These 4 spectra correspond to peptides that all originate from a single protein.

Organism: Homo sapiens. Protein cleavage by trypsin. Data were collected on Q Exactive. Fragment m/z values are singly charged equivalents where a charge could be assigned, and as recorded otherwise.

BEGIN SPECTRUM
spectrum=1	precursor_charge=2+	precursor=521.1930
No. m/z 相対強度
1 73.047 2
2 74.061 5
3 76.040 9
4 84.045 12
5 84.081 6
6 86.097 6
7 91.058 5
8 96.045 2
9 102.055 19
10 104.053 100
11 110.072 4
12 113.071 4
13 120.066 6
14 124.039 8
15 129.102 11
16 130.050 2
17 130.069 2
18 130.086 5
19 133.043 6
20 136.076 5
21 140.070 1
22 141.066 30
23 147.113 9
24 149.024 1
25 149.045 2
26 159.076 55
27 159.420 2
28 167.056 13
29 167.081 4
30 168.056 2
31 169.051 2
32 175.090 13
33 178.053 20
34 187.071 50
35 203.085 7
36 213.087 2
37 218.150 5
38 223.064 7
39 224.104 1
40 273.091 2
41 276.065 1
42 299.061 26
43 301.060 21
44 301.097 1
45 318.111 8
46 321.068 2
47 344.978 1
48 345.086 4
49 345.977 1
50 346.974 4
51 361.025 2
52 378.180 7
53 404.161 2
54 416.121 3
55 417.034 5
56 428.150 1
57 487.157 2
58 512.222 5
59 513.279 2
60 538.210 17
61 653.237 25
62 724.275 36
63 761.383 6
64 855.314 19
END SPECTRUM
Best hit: GEMADC[Carbamidomethyl]C[Carbamidomethyl]AK (prob. 0.99)
Explained peaks:
- 147.113: y1+
- 218.150: y2+
- 378.180: y3+
- 538.210: y4+
- 653.237: y5+
- 724.275: y6+
- 855.314: y7+
- 187.071: b2+
- 318.111: b3+
- 129.102: y1-H2O+
- 130.086: y1-NH3+
- 159.076: a2+
- 175.090: MA-CO internal
- 203.085: MA internal
- 276.065: DC[Carbamidomethyl] internal
- 321.068: C[Carbamidomethyl]C[Carbamidomethyl] internal
- 84.045: E-H2O immonium
- 84.081: K-NH3 immonium
- 102.055: E immonium
- 104.053: M immonium
- 133.043: C(cam) immonium

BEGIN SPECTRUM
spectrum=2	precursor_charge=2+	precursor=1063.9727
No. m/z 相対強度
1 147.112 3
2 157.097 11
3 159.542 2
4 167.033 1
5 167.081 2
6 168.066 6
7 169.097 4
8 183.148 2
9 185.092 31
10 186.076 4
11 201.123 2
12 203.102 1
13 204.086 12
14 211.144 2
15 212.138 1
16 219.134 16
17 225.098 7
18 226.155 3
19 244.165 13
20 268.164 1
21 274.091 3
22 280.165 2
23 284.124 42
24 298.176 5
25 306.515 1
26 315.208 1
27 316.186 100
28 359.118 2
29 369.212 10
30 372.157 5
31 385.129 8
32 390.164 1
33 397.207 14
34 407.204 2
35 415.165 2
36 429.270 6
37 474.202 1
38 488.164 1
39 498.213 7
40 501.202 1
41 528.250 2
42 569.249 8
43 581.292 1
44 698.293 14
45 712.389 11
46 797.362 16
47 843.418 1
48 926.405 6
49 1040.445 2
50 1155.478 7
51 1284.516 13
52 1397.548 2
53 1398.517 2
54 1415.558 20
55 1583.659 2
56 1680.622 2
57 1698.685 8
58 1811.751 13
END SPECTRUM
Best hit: SHC[Carbamidomethyl]IAEVENDEMPADLPSL (prob. 0.99)
Explained peaks:
- 219.134: y2+
- 316.186: y3+
- 429.270: y4+
- 712.389: y7+
- 225.098: b2+
- 385.129: b3+
- 498.213: b4+
- 569.249: b5+
- 698.293: b6+
- 797.362: b7+
- 926.405: b8+
- 1040.445: b9+
- 1155.478: b10+
- 1284.516: b11+
- 1415.558: b12+
- 1583.659: b14+
- 1698.685: b15+
- 1811.751: b16+
- 201.123: y2-H2O+
- 298.176: y3-H2O+
- 1397.548: b12-H2O+
- 1398.517: b12-NH3+
- 157.097: PS-CO internal
- 167.081: PS-H2O internal
- 169.097: PA internal
- 183.148: LP-CO internal
- 185.092: PS internal
- 211.144: LP internal
- 284.124: PAD internal
- 359.118: END internal
- 397.207: PADL internal
- 415.165: MPAD internal
- 474.202: C[Carbamidomethyl]IAE internal
- 488.164: ENDE internal
- 581.292: PADLPS internal

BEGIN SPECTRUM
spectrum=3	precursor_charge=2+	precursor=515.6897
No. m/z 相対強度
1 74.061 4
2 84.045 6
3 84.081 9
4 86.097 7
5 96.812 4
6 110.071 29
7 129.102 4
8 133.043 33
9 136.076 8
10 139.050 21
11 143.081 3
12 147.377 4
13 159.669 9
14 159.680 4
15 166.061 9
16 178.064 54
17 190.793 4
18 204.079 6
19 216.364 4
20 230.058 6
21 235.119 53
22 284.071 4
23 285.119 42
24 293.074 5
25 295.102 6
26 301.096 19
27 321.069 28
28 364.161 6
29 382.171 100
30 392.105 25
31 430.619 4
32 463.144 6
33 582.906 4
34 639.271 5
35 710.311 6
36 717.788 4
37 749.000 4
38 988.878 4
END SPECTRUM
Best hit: C[Carbamidomethyl]C[Carbamidomethyl]AAADPHE (prob. 0.98)
Explained peaks:
- 285.119: y2+
- 382.171: y3+
- 639.271: y6+
- 710.311: y7+
- 321.069: b2+
- 392.105: b3+
- 463.144: b4+
- 364.161: y3-H2O+
- 133.043: a1+
- 293.074: a2+
- 143.081: AA internal
- 235.119: PH internal
- 84.045: E-H2O immonium
- 110.071: H immonium

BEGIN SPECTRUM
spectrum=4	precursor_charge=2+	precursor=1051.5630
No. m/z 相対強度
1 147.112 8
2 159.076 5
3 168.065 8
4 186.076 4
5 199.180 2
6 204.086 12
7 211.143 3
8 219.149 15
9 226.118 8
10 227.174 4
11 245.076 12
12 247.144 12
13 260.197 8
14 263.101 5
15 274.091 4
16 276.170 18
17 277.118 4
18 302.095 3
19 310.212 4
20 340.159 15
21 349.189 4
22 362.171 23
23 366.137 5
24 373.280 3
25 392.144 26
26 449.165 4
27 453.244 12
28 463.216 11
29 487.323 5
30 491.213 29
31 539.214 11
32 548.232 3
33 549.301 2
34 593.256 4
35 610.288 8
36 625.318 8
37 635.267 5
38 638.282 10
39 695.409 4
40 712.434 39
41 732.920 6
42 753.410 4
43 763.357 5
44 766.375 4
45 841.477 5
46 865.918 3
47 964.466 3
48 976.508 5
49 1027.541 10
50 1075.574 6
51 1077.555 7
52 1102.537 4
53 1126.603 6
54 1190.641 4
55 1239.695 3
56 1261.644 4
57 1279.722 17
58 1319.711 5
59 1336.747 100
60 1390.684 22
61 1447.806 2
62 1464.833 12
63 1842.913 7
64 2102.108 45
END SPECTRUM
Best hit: VFDEFKPLVE[Carbamidomethyl]EPQNLIK (prob. 0.90)
Explained peaks:
- 147.112: y1+
- 260.197: y2+
- 373.280: y3+
- 487.323: y4+
- 712.434: y6+
- 841.477: y7+
- 1027.541: y8+
- 1126.603: y9+
- 1239.695: y10+
- 1336.747: y11+
- 1464.833: y12+
- 732.920: y12++
- 247.144: b2+
- 362.171: b3+
- 491.213: b4+
- 638.282: b5+
- 766.375: b6+
- 976.508: b8+
- 1075.574: b9+
- 1261.644: b10+
- 1390.684: b11+
- 1842.913: b15+
- 695.409: y6-NH3+
- 1319.711: y11-NH3+
- 1447.806: y12-NH3+
- 219.149: a2+
- 463.216: a4+
- 610.288: a5+
- 2102.108: p+
- 199.180: LI-CO internal
- 211.143: PL internal
- 226.118: PQ internal
- 227.174: LI internal
- 245.076: DE internal
- 263.101: FD internal
- 276.170: FK internal
- 277.118: EF internal
- 310.212: PLV internal
- 340.159: PQN internal
- 392.144: FDE internal
- 453.244: PQNL internal
- 539.214: FDEF internal
- 625.318: PLVE[Carbamidomethyl]E internal

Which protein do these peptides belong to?
Albumin (ALB, P02768).

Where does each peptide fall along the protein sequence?
GEMADCCAK (109-117), SHCIAEVENDEMPADLPSL (311-329), CCAAADPHE (384-392), VFDEFKPLVEEPQNLIK (397-413).

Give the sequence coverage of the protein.
The peptides include 54 of the 609 residues of the protein (9%).